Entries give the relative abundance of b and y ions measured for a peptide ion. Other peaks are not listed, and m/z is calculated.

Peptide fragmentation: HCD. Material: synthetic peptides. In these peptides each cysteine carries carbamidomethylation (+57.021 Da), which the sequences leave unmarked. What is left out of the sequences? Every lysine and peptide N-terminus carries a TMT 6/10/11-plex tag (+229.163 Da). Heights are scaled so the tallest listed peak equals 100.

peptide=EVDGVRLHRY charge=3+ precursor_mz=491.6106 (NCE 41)
182.081 14 y(1)
238.124 5 y(3)(2+)
338.182 13 y(2)
359.213 54 b(1)
443.253 22 b(6)(2+)
450.762 44 y(7)(2+)
458.281 32 b(2)
475.241 24 y(3)
499.795 7 b(7)(2+)
568.325 29 b(8)(2+)
573.308 100 b(3)
588.325 30 y(4)
630.330 61 b(4)
729.398 17 b(5)
843.495 4 y(6)

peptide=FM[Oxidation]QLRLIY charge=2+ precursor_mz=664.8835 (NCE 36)
182.081 43 y(1)
295.165 39 y(2)
377.239 100 b(1)
461.263 96 b(5)(2+)
517.805 45 b(6)(2+)
524.274 29 b(2)
574.347 20 b(7)(2+)
652.333 53 b(3)
677.434 20 y(5)
765.417 27 b(4)
805.493 53 y(6)

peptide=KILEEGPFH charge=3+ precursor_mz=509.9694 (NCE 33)
156.077 100 y(1)
294.218 4 b(1)(2+)
303.145 4 y(2)
350.760 7 b(2)(2+)
400.198 3 y(3)
407.302 9 b(3)(2+)
457.219 5 y(4)
471.823 22 b(4)(2+)
536.344 28 b(5)(2+)
564.855 95 b(6)(2+)
586.262 1 y(5)
587.428 2 b(1)
613.381 28 b(7)(2+)
686.916 36 b(8)(2+)
700.512 1 b(2)
942.639 1 b(4)
1071.681 1 b(5)
1128.703 4 b(6)

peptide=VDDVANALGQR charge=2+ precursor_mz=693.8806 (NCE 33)
175.119 40 y(1)
329.239 30 b(1)
360.199 10 y(3)
365.203 7 y(7)(2+)
444.266 58 b(2)
544.320 9 y(5)
559.292 100 b(3)
658.361 41 b(4)
729.398 48 b(5)
828.469 83 y(8)
843.441 22 b(6)
914.478 41 b(7)
943.496 52 y(9)
1027.562 28 b(8)
1058.522 32 y(10)
1084.584 11 b(9)
1212.642 20 b(10)

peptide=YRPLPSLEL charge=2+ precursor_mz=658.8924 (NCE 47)
132.102 92 y(1)
261.145 17 y(2)
374.229 4 y(3)
380.239 42 b(4)(2+)
393.234 96 b(1)
428.766 58 b(5)(2+)
472.282 100 b(6)(2+)
528.824 21 b(7)(2+)
549.335 58 b(2)
558.313 33 y(5)
593.345 17 b(8)(2+)
646.387 12 b(3)
759.471 29 b(4)
856.524 8 b(5)
924.551 4 y(8)
943.556 38 b(6)

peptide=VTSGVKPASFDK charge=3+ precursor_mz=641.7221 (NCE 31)
329.239 25 b(1)
376.276 46 y(1)
430.286 8 b(2)
491.303 8 y(2)
515.837 100 b(6)(2+)
599.882 25 b(8)(2+)
625.879 21 y(7)(2+)
638.371 8 y(3)
643.398 12 b(9)(2+)
673.408 8 b(5)
703.924 8 y(9)(2+)
725.403 12 y(4)
747.440 21 y(10)(2+)
774.445 83 b(11)(2+)
796.440 4 y(5)
797.964 75 y(11)(2+)
893.493 54 y(6)

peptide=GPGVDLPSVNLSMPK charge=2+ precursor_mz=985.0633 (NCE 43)
287.192 23 b(1)
376.276 24 y(1)
384.244 2 b(2)
441.266 17 b(3)
473.328 77 y(2)
540.334 14 b(4)
604.369 7 y(3)
655.361 100 b(5)
691.401 8 y(4)
768.445 23 b(6)
804.485 2 y(5)
865.498 3 b(7)
918.528 2 y(6)
952.530 6 b(8)
1051.599 2 b(9)
1165.641 3 b(10)
1201.681 1 y(9)
1278.725 1 b(11)

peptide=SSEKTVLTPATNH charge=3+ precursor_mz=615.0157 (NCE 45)
156.077 100 y(1)
270.120 11 y(2)
317.202 8 b(1)
371.167 3 y(3)
404.234 5 b(2)
442.204 1 y(4)
445.771 15 b(4)(2+)
496.295 55 b(5)(2+)
533.277 10 b(3)
539.257 2 y(5)
545.829 59 b(6)(2+)
602.371 35 b(7)(2+)
652.895 16 b(8)(2+)
701.421 1 b(9)(2+)
890.535 3 b(4)
991.582 4 b(5)
1090.651 4 b(6)
1203.735 1 b(7)

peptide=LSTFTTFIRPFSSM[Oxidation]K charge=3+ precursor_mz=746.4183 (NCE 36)
343.254 94 b(1)
376.276 56 y(1)
430.286 32 b(2)
471.252 15 y(6)(2+)
523.311 6 y(2)
531.334 29 b(3)
605.844 3 y(8)(2+)
610.343 6 y(3)
648.879 100 b(9)(2+)
678.402 29 b(4)
697.375 12 y(4)
729.902 3 y(10)(2+)
770.940 6 b(11)(2+)
779.450 41 b(5)
814.456 9 b(12)(2+)
853.961 3 y(12)(2+)
857.972 9 b(13)(2+)
880.498 53 b(6)
941.496 44 y(6)
948.000 24 y(14)(2+)
1027.566 41 b(7)
1140.650 24 b(8)
1296.751 3 b(9)
1861.972 9 b(14)

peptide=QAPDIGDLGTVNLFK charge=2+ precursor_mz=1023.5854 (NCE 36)
358.229 100 b(1)
376.276 50 y(1)
429.266 90 b(2)
523.344 37 y(2)
526.319 1 b(3)
636.428 18 y(3)
641.346 73 b(4)
750.471 36 y(4)
754.430 17 b(5)
809.456 2 y(13)(2+)
811.451 8 b(6)
844.975 1 y(14)(2+)
849.540 13 y(5)
926.478 44 b(7)
950.587 10 y(6)
1007.609 24 y(7)
1039.562 10 b(8)
1096.584 7 b(9)
1120.693 34 y(8)
1197.631 8 b(10)
1235.720 6 y(9)
1292.741 23 y(10)
1296.700 6 b(11)
1405.825 19 y(11)
1410.743 8 b(12)
1520.852 3 y(12)
1523.827 5 b(13)
1617.905 34 y(13)
1670.895 6 b(14)
1688.942 13 y(14)

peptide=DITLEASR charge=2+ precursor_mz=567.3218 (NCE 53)
175.119 63 y(1)
262.151 9 y(2)
333.188 24 y(3)
345.197 100 b(1)
458.281 42 b(2)
462.231 4 y(4)
559.329 57 b(3)
575.315 6 y(5)
672.413 14 b(4)
676.362 4 y(6)
789.446 8 y(7)
801.456 8 b(5)

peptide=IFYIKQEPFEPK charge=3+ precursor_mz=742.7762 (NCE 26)
343.254 11 b(1)
473.328 28 y(2)
562.368 6 b(5)(2+)
626.397 11 b(6)(2+)
690.918 100 b(7)(2+)
730.929 6 y(8)(2+)
812.979 6 b(9)(2+)
846.492 39 y(5)
869.003 6 y(10)(2+)
877.500 39 b(10)(2+)
942.537 22 y(11)(2+)

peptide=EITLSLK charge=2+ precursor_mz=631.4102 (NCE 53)
359.213 100 b(1)
376.276 23 y(1)
472.297 29 b(2)
489.360 7 y(2)
573.345 25 b(3)
576.392 8 y(3)
686.429 6 b(4)
689.476 3 y(4)
773.461 4 b(5)
790.524 2 y(5)

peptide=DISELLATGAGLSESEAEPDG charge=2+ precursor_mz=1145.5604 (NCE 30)
191.066 8 y(2)
288.119 100 y(3)
345.197 11 b(1)
417.162 8 y(4)
458.281 8 b(2)
674.356 12 b(4)
787.440 25 b(5)
900.524 38 b(6)
971.561 34 b(7)
1072.609 20 b(8)
1129.630 7 b(9)
1200.667 15 b(10)
1257.689 10 b(11)
1370.773 13 b(12)
1457.805 4 b(13)
1586.848 4 b(14)
1802.922 3 b(16)
1873.959 4 b(17)